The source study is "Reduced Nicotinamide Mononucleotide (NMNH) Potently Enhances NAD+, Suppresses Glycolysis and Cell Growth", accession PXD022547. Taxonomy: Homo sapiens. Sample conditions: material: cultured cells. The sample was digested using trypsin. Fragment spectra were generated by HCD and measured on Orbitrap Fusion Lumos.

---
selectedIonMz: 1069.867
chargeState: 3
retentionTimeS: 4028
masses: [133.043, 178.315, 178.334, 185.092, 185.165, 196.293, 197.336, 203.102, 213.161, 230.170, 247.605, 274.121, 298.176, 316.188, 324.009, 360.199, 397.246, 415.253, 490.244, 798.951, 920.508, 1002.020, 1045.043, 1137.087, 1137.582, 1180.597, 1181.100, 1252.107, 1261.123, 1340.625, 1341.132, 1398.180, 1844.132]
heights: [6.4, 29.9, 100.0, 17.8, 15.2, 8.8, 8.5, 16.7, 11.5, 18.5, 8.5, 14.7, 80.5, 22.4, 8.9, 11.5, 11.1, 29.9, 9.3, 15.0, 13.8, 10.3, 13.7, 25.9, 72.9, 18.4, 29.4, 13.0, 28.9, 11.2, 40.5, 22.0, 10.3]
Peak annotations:
133.043 → Imm-C(cam)
185.092 → b2-H2O
203.102 → b2
230.170 → tag ion
298.176 → b3-H2O
316.188 → b3
360.199 → y3
397.246 → b4-H2O
415.253 → b4
490.244 → y4-NH3
1045.043 → y16++
1137.087 → y18++
1180.597 → y19++
1181.100 → y19++ iso1
1252.107 → y20-NH3++
1340.625 → y21++
Proposed sequence: TTIVIC[Carbamidomethyl]C[Carbamidomethyl]SPSSYNESETK[TMT6plex]STLLFGQR 0.90
Calculated mass: 3206.5791 Da | Explained intensity: 44% | Source protein: Kinesin-1 heavy chain (KIF5B, P33176) | Residues: 296-321 | Observed mass: 3206.579 Da